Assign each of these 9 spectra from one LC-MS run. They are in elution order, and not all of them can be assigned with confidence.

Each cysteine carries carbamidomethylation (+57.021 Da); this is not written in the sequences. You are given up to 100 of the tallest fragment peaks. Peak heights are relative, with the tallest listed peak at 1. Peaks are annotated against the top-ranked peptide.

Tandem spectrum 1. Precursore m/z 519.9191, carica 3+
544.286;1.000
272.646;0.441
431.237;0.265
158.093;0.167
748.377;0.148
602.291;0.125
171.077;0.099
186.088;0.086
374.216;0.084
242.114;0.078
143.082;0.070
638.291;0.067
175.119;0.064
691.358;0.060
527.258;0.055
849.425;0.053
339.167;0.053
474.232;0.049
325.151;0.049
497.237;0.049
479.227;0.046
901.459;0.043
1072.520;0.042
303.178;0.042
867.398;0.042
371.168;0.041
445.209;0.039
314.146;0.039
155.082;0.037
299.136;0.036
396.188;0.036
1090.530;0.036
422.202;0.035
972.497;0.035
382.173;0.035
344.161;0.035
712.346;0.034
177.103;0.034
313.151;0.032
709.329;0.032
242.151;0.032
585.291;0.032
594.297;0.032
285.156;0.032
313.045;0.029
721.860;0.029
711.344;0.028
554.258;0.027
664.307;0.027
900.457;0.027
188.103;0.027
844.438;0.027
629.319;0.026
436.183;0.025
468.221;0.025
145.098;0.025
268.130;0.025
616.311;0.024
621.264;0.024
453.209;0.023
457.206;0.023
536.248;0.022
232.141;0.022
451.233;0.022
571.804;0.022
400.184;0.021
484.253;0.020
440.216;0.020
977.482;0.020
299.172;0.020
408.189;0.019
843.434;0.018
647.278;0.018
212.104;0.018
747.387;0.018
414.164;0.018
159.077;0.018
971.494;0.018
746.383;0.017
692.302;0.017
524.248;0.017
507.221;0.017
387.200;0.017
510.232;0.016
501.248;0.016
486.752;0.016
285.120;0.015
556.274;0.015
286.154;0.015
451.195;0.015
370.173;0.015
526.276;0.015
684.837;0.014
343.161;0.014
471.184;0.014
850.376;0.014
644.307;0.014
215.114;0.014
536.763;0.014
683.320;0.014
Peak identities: none made
Proposed peptides: unassigned

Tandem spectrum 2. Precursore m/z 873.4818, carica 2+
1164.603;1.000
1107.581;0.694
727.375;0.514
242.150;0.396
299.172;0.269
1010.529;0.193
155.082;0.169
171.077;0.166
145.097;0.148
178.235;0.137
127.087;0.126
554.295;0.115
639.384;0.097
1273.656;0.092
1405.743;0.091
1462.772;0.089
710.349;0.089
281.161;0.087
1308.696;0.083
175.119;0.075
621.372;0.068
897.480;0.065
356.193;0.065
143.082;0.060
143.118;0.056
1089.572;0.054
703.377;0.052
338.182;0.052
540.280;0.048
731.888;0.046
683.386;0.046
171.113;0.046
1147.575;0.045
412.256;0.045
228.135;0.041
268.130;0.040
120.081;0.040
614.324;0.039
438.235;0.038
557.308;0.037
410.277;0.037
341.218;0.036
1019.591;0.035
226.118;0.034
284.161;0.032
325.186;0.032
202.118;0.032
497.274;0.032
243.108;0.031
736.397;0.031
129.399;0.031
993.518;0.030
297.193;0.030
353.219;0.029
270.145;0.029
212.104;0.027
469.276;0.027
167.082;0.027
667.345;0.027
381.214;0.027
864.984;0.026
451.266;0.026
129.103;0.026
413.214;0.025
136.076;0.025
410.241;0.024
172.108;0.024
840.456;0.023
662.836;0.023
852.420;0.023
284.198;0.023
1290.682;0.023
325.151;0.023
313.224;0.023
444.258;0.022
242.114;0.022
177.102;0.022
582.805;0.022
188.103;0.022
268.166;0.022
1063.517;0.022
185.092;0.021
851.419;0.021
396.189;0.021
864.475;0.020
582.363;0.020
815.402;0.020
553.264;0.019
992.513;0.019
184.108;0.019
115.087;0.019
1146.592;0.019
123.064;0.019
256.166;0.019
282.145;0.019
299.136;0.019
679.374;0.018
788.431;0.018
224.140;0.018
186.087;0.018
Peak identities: none made
Proposed peptides: no reliable match

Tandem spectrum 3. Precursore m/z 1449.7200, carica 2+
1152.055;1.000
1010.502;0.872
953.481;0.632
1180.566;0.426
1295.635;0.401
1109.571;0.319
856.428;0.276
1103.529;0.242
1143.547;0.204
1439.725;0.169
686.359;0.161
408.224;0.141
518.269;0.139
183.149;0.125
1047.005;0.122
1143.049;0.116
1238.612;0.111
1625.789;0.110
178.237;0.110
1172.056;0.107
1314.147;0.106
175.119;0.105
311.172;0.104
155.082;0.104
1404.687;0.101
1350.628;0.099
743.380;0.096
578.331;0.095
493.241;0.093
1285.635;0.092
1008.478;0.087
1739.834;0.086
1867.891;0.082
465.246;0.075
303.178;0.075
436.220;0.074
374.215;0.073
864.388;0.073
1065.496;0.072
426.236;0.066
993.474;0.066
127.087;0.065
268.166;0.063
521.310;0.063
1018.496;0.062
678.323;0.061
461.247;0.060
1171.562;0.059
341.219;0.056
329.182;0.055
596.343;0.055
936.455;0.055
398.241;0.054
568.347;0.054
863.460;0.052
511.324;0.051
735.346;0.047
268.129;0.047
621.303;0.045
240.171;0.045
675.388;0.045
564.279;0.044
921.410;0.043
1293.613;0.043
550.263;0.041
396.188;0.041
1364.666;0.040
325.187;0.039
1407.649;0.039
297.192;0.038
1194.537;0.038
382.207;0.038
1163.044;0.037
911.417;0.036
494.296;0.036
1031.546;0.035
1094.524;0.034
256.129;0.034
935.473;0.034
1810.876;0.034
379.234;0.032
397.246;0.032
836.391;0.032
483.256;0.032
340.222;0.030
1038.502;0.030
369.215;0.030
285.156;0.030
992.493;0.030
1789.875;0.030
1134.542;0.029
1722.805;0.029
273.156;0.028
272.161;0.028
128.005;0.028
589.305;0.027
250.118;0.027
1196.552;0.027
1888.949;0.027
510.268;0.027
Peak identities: none made
Proposed peptides: no reliable match

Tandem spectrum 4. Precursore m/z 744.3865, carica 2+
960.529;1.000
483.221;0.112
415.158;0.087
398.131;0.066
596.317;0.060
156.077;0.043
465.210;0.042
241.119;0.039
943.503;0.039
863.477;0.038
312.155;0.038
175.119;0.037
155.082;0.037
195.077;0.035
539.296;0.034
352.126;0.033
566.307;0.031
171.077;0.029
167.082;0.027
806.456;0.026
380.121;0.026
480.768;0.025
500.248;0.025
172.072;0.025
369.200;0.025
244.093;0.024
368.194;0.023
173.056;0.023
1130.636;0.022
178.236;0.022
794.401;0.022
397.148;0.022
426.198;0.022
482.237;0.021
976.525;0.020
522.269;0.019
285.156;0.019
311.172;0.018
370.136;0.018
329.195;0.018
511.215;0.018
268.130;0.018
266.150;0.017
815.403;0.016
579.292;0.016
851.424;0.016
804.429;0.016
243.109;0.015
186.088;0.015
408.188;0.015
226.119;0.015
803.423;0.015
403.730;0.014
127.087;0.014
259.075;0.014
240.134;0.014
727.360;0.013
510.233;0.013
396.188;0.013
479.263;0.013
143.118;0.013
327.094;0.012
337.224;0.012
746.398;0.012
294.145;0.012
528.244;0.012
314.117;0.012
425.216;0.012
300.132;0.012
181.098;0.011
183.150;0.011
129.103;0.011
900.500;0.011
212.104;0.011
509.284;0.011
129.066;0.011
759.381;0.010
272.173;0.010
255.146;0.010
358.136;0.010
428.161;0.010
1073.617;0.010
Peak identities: 175.119 is y1 +R; 272.173 is y2 +P; 329.195 is y3 +G; 539.296 is y5 +PP(+15.99); 596.317 is y6 +G; 806.456 is y8 +PI; 403.730 is y8^2; 863.477 is y9 +G; 960.529 is y10 +P; 480.768 is y10^2; 1073.617 is y11 +I; 1130.636 is y12 +G; 173.056 is b2 +DG; 244.093 is b3 +A; 358.136 is b4 +N; 415.158 is b5 +G; 528.244 is b6 +I; 255.146 is y2-17; 425.216 is y4-17; 522.269 is y5-17; 579.292 is y6-17; 943.503 is y10-17; 397.148 is b5-18; 398.131 is b5-17; 510.233 is b6-18; 511.215 is b6-17; 500.248 is a6; 127.087 is internal PG-28; 129.066 is internal GA; 155.082 is internal PG; 171.077 is internal P(+15.99)G; 172.072 is internal NG; 186.088 is internal AN; 243.109 is internal GAN; 268.130 is internal GPP(+15.99); 285.156 is internal NGI; 300.132 is internal GANG
Proposed peptides:
  DGANGIPGPIGPP(+15.99)GPR	more likely than not

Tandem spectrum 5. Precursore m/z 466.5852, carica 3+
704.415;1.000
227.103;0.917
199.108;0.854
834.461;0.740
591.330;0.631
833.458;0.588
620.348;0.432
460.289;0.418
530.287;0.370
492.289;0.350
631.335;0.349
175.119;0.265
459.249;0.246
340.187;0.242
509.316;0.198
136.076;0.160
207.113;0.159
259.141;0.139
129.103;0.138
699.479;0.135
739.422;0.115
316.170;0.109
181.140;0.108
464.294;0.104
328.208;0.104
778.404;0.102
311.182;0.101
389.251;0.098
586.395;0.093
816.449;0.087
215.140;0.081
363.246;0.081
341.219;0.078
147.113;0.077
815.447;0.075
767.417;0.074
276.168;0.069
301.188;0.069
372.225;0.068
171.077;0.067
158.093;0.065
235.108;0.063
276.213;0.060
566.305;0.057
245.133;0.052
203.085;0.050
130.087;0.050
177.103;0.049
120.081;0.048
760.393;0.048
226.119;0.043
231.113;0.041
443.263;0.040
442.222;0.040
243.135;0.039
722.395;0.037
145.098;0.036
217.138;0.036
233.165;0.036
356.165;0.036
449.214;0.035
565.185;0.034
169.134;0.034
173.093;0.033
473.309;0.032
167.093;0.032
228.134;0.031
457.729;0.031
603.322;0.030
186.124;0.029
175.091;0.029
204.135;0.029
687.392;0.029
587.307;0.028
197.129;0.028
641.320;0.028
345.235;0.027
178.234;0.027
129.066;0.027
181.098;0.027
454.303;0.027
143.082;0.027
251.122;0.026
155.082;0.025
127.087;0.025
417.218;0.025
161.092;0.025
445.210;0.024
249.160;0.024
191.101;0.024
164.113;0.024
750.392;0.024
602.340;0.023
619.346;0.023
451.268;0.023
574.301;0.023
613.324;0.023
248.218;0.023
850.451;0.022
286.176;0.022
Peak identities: 181.140 is y1 +R(+6.02); 328.208 is y2 +F; 459.249 is y3 +M; 530.287 is y4 +A; 631.335 is y5 +T; 316.170 is y5^2; 778.404 is y6 +F; 276.213 is b2 +R(+6.02)I; 363.246 is b3 +S; 492.289 is b4 +E; 620.348 is b5 +Q; 767.417 is b6 +F; 164.113 is y1-17; 311.182 is y2-17; 442.222 is y3-17; 613.324 is y5-18; 760.393 is y6-18; 345.235 is b3-18; 602.340 is b5-18; 603.322 is b5-17; 750.392 is b6-17; 850.451 is b7-18; 248.218 is a2; 464.294 is a4; 739.422 is a6; 120.081 is imm F
Proposed peptides:
  R(+6.02)ISEQFTAMFR(+6.02)	almost certain
Chemical formula: C49[13C]12H96N18O17S; Monoisotopic mass: 1396.7324 Da; Backbone bonds with an ion: 9 of 10; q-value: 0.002

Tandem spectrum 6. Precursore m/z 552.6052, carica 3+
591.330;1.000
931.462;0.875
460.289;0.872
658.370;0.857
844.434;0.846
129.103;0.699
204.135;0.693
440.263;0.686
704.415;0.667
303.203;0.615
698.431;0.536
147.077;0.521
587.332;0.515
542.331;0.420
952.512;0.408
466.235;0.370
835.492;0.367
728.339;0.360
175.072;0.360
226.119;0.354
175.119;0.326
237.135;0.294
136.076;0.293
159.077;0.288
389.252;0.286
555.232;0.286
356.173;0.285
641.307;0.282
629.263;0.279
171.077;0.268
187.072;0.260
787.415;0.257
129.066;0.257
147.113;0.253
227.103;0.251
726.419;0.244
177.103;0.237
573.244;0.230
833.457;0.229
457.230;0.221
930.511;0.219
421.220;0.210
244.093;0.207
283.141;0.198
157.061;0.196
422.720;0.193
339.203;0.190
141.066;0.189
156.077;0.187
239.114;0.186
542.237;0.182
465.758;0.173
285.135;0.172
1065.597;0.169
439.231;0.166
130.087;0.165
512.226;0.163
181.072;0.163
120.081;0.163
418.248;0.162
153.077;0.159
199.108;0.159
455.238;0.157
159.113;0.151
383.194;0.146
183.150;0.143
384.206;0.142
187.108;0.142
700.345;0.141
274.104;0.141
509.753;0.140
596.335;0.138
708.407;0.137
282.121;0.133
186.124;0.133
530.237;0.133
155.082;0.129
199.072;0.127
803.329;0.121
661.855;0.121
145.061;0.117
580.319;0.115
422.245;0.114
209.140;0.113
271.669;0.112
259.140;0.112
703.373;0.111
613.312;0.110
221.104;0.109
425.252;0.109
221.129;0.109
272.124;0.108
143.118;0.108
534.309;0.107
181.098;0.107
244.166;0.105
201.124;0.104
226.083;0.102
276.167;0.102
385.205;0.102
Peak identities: 698.431 is y6; 835.492 is y7 +H; 418.248 is y7^2; 596.335 is y10^2 +DLQ; 661.855 is y11^2 +M; 187.072 is b2 +GE; 587.332 is y10-18^2; 629.263 is b6-64; 159.077 is a2; 120.081 is imm F
Proposed peptides:
  GEM(+15.99)MDLQHGSLFLR(+6.02)	about even
  GEMM(+15.99)DLQHGSLFLR(+6.02)	less likely

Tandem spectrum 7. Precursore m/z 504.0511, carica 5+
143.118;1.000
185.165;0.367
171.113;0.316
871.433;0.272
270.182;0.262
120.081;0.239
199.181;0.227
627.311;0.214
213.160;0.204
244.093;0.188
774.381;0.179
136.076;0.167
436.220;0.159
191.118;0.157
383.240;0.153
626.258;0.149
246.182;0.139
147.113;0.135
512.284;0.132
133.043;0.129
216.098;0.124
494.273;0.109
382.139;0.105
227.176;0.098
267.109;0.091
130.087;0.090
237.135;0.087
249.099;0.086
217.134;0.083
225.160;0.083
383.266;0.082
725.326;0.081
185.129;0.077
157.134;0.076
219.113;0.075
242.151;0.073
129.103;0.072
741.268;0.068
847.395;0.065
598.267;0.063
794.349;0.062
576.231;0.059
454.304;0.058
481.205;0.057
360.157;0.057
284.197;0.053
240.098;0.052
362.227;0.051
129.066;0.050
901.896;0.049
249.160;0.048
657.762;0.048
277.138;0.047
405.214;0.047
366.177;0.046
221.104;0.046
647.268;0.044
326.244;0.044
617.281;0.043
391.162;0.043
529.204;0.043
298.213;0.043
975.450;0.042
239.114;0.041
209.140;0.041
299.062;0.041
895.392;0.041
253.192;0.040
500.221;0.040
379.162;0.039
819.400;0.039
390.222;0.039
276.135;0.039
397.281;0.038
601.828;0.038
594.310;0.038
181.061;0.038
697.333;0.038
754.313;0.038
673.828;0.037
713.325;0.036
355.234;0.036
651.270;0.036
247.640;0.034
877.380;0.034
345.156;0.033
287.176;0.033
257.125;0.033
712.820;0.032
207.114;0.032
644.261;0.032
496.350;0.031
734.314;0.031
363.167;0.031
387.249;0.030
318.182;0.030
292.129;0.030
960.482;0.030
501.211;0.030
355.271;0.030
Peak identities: none made
Proposed peptides: not identified

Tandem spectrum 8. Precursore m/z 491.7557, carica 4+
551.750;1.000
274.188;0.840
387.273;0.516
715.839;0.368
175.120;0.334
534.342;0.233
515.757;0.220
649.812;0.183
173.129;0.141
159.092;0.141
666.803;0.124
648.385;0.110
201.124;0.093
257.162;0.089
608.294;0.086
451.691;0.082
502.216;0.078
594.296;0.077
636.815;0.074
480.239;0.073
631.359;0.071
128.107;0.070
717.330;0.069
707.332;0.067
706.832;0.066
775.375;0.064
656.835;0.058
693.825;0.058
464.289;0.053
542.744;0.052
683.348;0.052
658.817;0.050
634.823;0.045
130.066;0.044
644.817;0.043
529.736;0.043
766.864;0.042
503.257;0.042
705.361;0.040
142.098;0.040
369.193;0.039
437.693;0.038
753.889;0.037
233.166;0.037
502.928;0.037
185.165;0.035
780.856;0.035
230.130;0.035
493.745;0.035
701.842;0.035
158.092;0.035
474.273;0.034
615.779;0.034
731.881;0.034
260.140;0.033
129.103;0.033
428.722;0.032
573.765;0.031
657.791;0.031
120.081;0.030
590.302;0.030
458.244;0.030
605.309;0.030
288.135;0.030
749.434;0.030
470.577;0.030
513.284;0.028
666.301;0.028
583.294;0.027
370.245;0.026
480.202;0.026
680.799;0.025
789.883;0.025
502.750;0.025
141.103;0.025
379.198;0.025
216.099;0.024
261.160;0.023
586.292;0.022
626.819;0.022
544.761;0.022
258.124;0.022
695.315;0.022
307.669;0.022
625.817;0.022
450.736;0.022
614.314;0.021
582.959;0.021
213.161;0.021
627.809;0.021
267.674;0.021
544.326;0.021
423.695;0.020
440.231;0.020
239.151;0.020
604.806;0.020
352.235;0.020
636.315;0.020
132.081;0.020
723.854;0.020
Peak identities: 175.120 is y1 +R; 274.188 is y2 +V; 387.273 is y3 +L; 534.342 is y4 +F; 267.674 is y4^2; 648.385 is y5 +N; 749.434 is y6 +T; 656.835 is y11^2; 705.361 is y12^2 +P; 753.889 is y13^2 +P; 201.124 is b2 +VT; 458.244 is b4 +WA; 158.092 is y1-17; 257.162 is y2-17; 370.245 is y3-17; 631.359 is y5-17; 369.193 is b3-18; 440.231 is b4-18; 173.129 is a2; 379.198 is internal PPPS; 474.273 is internal NFLV; 120.081 is imm F; 159.092 is imm W
Proposed peptides:
  VTWAPPPSIDLTNFLVR + a calcium ion in place of two protons (+37.947 Da) (site open)	highly likely

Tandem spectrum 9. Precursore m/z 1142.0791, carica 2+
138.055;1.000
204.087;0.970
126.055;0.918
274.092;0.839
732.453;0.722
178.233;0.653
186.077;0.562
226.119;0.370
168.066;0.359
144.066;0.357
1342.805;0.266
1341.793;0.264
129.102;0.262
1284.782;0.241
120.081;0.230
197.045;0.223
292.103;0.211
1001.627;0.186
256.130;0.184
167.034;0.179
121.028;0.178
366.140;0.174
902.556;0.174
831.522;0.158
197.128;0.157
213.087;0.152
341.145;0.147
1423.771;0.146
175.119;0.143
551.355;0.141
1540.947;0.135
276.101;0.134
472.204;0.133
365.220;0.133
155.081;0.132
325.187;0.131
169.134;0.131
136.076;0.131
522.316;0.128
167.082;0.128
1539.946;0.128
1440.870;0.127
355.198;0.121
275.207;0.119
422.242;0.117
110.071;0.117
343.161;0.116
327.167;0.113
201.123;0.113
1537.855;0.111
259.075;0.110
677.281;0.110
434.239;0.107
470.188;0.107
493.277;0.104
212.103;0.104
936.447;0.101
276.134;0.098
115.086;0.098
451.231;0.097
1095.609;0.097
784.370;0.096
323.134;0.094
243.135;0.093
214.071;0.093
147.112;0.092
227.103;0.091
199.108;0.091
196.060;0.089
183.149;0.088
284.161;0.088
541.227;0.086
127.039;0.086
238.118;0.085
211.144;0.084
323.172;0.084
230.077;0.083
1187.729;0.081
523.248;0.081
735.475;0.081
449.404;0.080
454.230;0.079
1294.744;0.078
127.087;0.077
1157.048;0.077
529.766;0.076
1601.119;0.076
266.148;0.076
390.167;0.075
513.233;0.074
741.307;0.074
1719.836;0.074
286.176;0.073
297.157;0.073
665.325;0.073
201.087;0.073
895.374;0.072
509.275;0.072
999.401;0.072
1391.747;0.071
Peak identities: 147.112 is y1 +K; 275.207 is y2 +K; 551.355 is y4 +YL; 735.475 is y6 +LA; 1423.771 is y12; 230.077 is b2 +(+43.01)-AD; 343.161 is b3 +L; 472.204 is b4 +E; 129.102 is y1-18; 136.076 is imm Y
Proposed peptides:
  (+43.01)-ADLEM(+15.99)QIESLTEELAYLKK	less likely

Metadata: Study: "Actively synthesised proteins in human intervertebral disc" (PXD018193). The sample comes from Homo sapiens. The sample: material: nucleus pulposus; clinical group: adolescent idiopathic scoliosis (young, non-degenerated); treatment: ex vivo explant culture with heavy arginine and lysine in hypoxia (1% oxygen); time: 7 days; medium: arginine- and lysine-free alpha-MEM with 10% dialysed FBS, Arg6 and Lys4. Proteins were digested with trypsin. Instrument and fragmentation method: Orbitrap Fusion Lumos, HCD.